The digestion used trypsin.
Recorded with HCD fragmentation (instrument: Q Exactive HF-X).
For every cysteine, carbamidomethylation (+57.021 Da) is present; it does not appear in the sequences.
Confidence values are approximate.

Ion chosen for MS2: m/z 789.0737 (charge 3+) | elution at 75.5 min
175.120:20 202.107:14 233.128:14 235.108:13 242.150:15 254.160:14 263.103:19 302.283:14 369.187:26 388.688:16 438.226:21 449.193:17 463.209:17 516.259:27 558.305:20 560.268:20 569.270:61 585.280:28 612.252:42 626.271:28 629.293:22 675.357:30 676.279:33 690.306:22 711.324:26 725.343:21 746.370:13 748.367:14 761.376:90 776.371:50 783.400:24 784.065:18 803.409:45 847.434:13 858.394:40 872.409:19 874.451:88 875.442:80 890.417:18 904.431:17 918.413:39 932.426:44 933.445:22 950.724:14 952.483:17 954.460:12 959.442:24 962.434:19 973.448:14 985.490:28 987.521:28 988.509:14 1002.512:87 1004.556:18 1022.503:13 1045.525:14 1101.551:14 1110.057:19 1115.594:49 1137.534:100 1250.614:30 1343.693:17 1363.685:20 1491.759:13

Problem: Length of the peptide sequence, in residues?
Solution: Residue count: 19.

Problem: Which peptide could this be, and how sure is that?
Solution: QRTDQFVFDILQAQGRWEK
ID confidence: confident

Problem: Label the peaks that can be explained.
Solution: FD-CO internal 235.11 | LQ internal 242.15 | FD internal 263.10 | b3-NH3 369.19 | b6²⁺ 388.69 | b7²⁺ 438.23 | y9²⁺ 558.31 | b9-H2O²⁺ 560.27 | b9²⁺ 569.27 | b5 629.29 | y5 675.36 | b12²⁺ 746.37 | b6 776.37 | precursor-NH3³⁺ 783.40 | y6 803.41 | b7-NH3 858.39 | y7 874.45 | b7 875.44 | b16²⁺ 952.48 | y8-NH3 985.49 | y8 1002.51 | b8 1022.50 | b17²⁺ 1045.53 | b18-NH3²⁺ 1101.55 | b18²⁺ 1110.06 | y9 1115.59 | b9 1137.53 | b10 1250.61 | y11 1343.69 | b11 1363.69 | b12 1491.76